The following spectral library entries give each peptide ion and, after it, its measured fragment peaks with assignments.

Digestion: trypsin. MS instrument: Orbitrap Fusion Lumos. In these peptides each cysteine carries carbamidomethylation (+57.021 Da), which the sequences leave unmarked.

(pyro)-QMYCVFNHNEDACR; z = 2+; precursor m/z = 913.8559
110.07/0.15 [imm H];
120.08/0.04 [imm F];
133.03/0.04;
133.04/0.54 [imm C(cam)];
136.08/0.70 [imm Y];
175.12/0.21 [y1];
178.21/0.07;
181.10/0.16;
232.11/0.16 [int. CV-CO];
233.09/0.19;
252.11/0.09 [int. NH];
260.11/0.08 [int. CV];
269.16/0.07;
297.16/0.09;
303.15/0.07;
318.12/0.08 [y2-NH3];
324.10/0.14 [int. YC];
335.15/0.09 [y2];
378.15/0.07 [a3];
406.14/0.17 [b3];
406.19/0.69 [y3];
423.17/0.42 [int. YCV];
475.16/0.81;
482.17/0.04;
487.23/0.27;
499.69/0.07 [y8-NH3++];
504.19/0.04 [y4-NH3];
508.21/0.05 [y8++];
521.21/0.26 [y4];
538.18/0.11 [a4];
546.24/0.07;
564.22/0.05;
566.17/0.24 [b4];
573.23/0.06 [y9-NH3++];
574.23/0.29;
581.74/0.13 [y9++];
618.28/0.06;
631.27/0.06 [y10++];
637.25/0.07 [a5];
650.26/0.23 [y5];
665.25/0.09 [b5];
747.28/0.09 [y6-NH3];
764.30/0.63 [y6];
792.82/0.04 [y12++];
811.30/0.08;
884.34/0.07 [y7-NH3];
901.35/1.00 [y7];
981.35/0.22;
982.34/0.04;
998.37/0.18 [y8-NH3];
999.36/0.06;
1015.40/0.76 [y8];
1019.43/0.04;
1063.41/0.06 [b8];
1145.44/0.22 [y9-NH3];
1162.46/0.88 [y9];
1173.43/0.05;
1244.52/0.04 [y10-NH3];
1261.54/0.28 [y10];
1404.53/0.07;
1404.55/0.08 [y11-NH3];
1421.53/0.14 [b11];
1421.57/0.09 [y11];
1809.67/0.26
ID confidence: almost certain

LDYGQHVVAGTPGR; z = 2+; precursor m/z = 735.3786
101.07/0.02 [imm Q];
110.07/0.10 [imm H];
136.08/0.18 [imm Y];
175.12/0.06 [y1];
201.12/0.02 [a2];
209.14/0.06 [int. HV-CO];
229.12/0.06 [b2];
237.13/0.08 [int. HV];
238.12/0.05;
249.10/0.03;
251.10/0.02 [int. DY-CO];
269.16/0.02;
279.10/0.02 [int. DY];
312.17/0.16 [y3-NH3];
321.16/0.03;
323.15/0.05 [int. GQH];
329.19/0.24 [y3];
336.20/0.03 [int. HVV];
349.15/0.05 [int. YGQ];
392.18/0.04 [b3];
403.19/0.04;
422.21/0.03 [int. GQHV];
430.24/0.05 [y4];
449.20/0.03 [b4];
458.21/0.05;
466.23/0.05;
469.25/0.03 [y5-H2O];
486.21/0.06 [int. YGQH];
487.26/0.25 [y5];
557.28/0.04;
558.30/0.50 [y6];
577.26/0.06 [b5];
585.28/0.09;
601.24/0.03;
612.32/0.03 [y12-H2O++];
612.81/0.07 [y12-NH3++];
613.33/0.05;
639.36/0.03 [y7-H2O];
657.37/1.00 [y7];
669.30/0.04;
670.32/0.04 [y13-NH3++];
678.83/0.07 [y13++];
684.34/0.04;
686.33/0.18 [a6];
696.30/0.05 [b6-H2O];
700.31/0.03;
712.41/0.02;
714.32/0.26 [b6];
756.43/0.69 [y8];
785.39/0.10 [a7];
813.39/0.22 [b7];
849.47/0.03;
893.49/0.77 [y9];
912.45/0.11 [b8];
983.50/0.04 [b9];
1003.53/0.06 [y10-H2O];
1021.55/0.05 [y10];
1040.52/0.02 [b10];
1078.57/0.23 [y11];
1123.55/0.03 [b11-H2O];
1141.56/0.03 [b11];
1241.64/0.48 [y12];
1451.73/0.15;
1469.74/0.66 [precursor]
ID confidence: almost certain

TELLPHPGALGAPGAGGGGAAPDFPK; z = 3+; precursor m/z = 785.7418
120.08/0.06 [imm F];
127.09/0.05 [int. PG-CO];
130.09/0.05 [y1-NH3];
132.57/0.04;
147.11/0.10 [y1];
148.14/0.08;
155.08/0.31 [int. PG];
172.11/0.10;
185.09/0.06;
191.32/0.04;
198.12/0.05;
203.10/0.25 [a2];
207.13/0.06 [int. PH-CO];
212.10/0.06;
213.09/0.13 [b2-H2O];
226.12/0.20 [int. PGA];
226.16/0.10 [y2-H2O];
231.10/0.48 [b2];
235.12/0.15 [int. PH];
244.17/0.53 [y2];
251.81/0.06;
255.15/0.05;
283.14/0.16 [int. GAPG];
326.17/0.05 [b3-H2O];
339.21/0.06;
344.18/0.30 [b3];
348.20/0.05 [int. LPH];
366.56/0.04;
371.17/0.07;
391.23/0.31 [y3];
457.27/0.05 [b4];
467.26/0.11 [int. PGALGA];
526.26/0.05;
527.30/0.09;
550.31/0.05;
560.32/0.06;
578.28/0.05;
590.79/0.09 [y14-H2O++];
596.27/0.21;
603.31/0.87 [y5];
630.33/0.09;
673.38/0.11 [b6-H2O];
674.36/0.25 [y6];
691.38/0.19 [b6];
701.37/0.34;
711.07/0.07;
802.41/0.14 [y8];
808.35/0.14;
814.45/0.17;
855.45/0.07;
856.50/0.06;
859.44/0.11 [y9];
860.43/0.10;
916.46/0.43 [y10];
927.54/0.10;
955.41/0.08;
973.47/0.68 [y11];
1044.51/0.19 [y12];
1086.59/0.27 [b11];
1101.53/0.30 [y13];
1103.54/0.06;
1129.63/0.36 [a12];
1157.63/0.99 [b12];
1198.59/1.00 [y14]
ID confidence: almost certain

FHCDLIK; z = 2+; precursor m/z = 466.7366
110.07/0.30 [imm H];
120.08/0.35 [imm F];
129.10/0.39 [y1-H2O];
130.09/0.45 [y1-NH3];
136.08/0.07;
143.98/0.02;
144.94/0.03;
147.11/0.60 [y1];
157.13/0.05;
159.09/0.05;
166.06/0.19;
170.06/0.04;
171.57/0.03;
185.13/0.03;
212.12/0.11;
257.14/0.23 [a2];
260.20/0.15 [y2];
268.11/0.23;
276.06/0.17 [int. CD];
285.13/0.74 [b2];
298.10/0.10 [int. HC];
323.14/0.06;
354.18/0.06;
361.15/0.09;
373.28/0.08 [y3];
389.15/0.48 [int. CDL];
413.12/0.23 [int. HCD];
428.62/0.03;
441.12/0.04;
445.16/0.07 [b3];
474.24/0.06;
488.31/0.05 [y4];
498.21/0.04;
502.23/0.04 [int. CDLI];
525.16/0.04;
526.21/0.31 [int. HCDL];
560.19/0.41 [b4];
563.27/0.04;
588.80/0.04;
611.29/0.06;
639.29/0.13;
645.28/0.23 [a5];
648.34/0.56 [y5];
673.27/0.38 [b5];
747.40/0.05;
785.39/1.00 [y6];
786.37/0.06;
818.45/0.05;
931.46/0.29
ID confidence: almost certain

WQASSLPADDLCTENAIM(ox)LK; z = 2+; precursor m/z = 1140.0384
130.07/0.06;
159.09/1.00 [imm W];
170.06/0.19;
187.09/0.12;
200.10/0.10 [int. QA];
204.11/0.35;
210.09/0.07;
215.12/0.09;
227.15/0.06;
228.10/0.16;
260.20/0.08 [y2];
284.13/0.12 [int. PAD];
298.12/0.56 [b2-NH3];
300.17/0.07;
315.14/0.85 [b2];
324.13/0.07;
339.13/0.11;
341.18/0.10;
343.23/0.12 [y3-CH4SO];
352.13/0.10;
352.17/0.09;
356.16/0.06;
369.15/0.13 [b3-NH3];
383.21/0.10;
386.18/0.32 [b3];
399.15/0.24 [int. PADD];
407.23/0.26 [y3];
452.22/0.07;
456.32/0.09 [y4-CH4SO];
469.24/0.11;
484.24/0.11;
490.18/0.07;
512.24/0.19 [int. PADDL];
520.32/0.07 [y4];
525.21/0.10;
527.36/0.06 [y5-CH4SO];
576.21/0.08;
591.36/0.09 [y5];
641.40/0.12 [y6-CH4SO];
644.27/0.06;
655.32/0.08 [b6-H2O];
656.31/0.08 [b6-NH3];
672.27/0.06 [int. PADDLC];
705.39/0.19 [y6];
755.31/0.06;
871.49/0.09;
884.34/0.06;
902.36/0.19;
919.35/0.06;
935.49/0.13 [y8];
1016.41/0.11;
1031.53/0.09;
1070.42/0.07;
1087.44/0.41;
1095.53/0.12 [y9];
1144.60/0.13 [y10-CH4SO];
1200.52/0.19;
1208.59/0.09 [y10];
1260.64/0.06;
1542.76/0.35;
1543.75/0.40;
1544.72/0.17;
1606.73/0.27 [y14];
1607.74/0.32
ID confidence: almost certain